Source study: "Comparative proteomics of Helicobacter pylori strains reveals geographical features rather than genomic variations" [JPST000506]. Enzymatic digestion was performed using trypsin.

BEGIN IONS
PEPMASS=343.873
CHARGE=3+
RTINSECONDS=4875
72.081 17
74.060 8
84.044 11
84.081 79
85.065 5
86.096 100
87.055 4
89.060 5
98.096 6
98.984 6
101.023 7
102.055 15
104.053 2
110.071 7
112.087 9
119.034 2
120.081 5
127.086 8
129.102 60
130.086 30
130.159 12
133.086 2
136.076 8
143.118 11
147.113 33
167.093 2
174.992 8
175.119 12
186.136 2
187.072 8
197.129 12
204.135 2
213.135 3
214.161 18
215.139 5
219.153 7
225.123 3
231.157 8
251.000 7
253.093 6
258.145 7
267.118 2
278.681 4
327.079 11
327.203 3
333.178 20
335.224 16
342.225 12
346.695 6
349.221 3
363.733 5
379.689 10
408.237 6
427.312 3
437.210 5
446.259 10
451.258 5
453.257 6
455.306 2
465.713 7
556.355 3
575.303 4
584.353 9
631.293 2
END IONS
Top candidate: RK(+57.02)LELGEK, tentative, 45% or (+57.02)-RKLELGEK, doubtful, 15%
Annotated peaks for the first candidate:
Imm-L/I: 86.096
Imm-K-17: 84.081
y(1)-18: 129.102
y(1): 147.113
y(1)-17: 130.086
y(3): 333.178
Imm-E: 102.055
b(2): 342.225
Imm-E-18: 84.044
y(4): 446.259
Imm-R-17: 112.087
b(4): 584.353
y(1)^2: 74.060
y(2)-18: 258.145
b(3)-18^2: 219.153
y(5): 575.303
a(3): 427.312
a(4): 556.355
b(5)^2: 349.221
b(3): 455.306
y(3)^2: 167.093